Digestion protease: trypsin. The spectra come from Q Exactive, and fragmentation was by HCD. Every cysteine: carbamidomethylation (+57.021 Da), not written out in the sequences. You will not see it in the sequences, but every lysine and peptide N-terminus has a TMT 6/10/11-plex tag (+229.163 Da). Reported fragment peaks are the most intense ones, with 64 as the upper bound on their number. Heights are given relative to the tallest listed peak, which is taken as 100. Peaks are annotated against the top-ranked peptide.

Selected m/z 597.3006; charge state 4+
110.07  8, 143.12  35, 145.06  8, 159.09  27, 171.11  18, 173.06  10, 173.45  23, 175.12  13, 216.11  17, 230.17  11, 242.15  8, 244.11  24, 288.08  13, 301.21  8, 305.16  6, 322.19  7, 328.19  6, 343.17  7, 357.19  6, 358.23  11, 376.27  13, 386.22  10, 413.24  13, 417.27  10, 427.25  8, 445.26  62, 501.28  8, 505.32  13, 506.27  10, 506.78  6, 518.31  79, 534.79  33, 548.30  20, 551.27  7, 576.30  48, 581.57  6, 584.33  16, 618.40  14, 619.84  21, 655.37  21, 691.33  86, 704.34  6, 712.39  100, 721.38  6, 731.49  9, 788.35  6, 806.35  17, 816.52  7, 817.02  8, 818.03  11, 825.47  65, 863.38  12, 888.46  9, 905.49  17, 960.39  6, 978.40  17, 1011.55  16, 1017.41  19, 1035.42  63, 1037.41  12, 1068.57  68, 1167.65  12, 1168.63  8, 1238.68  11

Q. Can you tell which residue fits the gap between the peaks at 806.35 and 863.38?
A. That is a gap of 57.03, so it matches glycine (G) (residue mass 57.02).

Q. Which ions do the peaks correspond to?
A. y1 +R at 175.12, y2 +F at 322.19, y4 +PV at 518.31, y5 +H at 655.37, y5^2 at 328.19, y6 +G at 712.39, y7 +L at 825.47, y7^2 at 413.24, y8 +W at 1011.55, y9 +G at 1068.57, y9^2 at 534.79, y10 +V at 1167.65, y10^2 at 584.33, y11 +A at 1238.68, y11^2 at 619.84, b1 +A at 301.21, b2 +G at 358.23, b3 +S at 445.26, b4 +M at 576.30, b5 +D at 691.33, b6 +N(+0.98) at 806.35, b7 +G at 863.38, b8 +D at 978.40, b9 +G at 1035.42, y2-NH3 at 305.16, y4-NH3 at 501.28, b3-H2O at 427.25, b6-H2O at 788.35, b8-H2O at 960.39, b9-H2O at 1017.41, a3 at 417.27, a4 at 548.30, internal-GI-CO at 143.12, internal-GS at 145.06, internal-GI at 171.11, internal-N(+0.98)G at 173.06, internal-GW-CO at 216.11, internal-GIA at 242.15, internal-GW at 244.11, internal-DN(+0.98)G at 288.08, H immonium at 110.07, W immonium at 159.09, whole tag at 230.17

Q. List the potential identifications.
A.
1. AGSMDN(+0.98)GDGIAVGWLGHPVFR (0.99)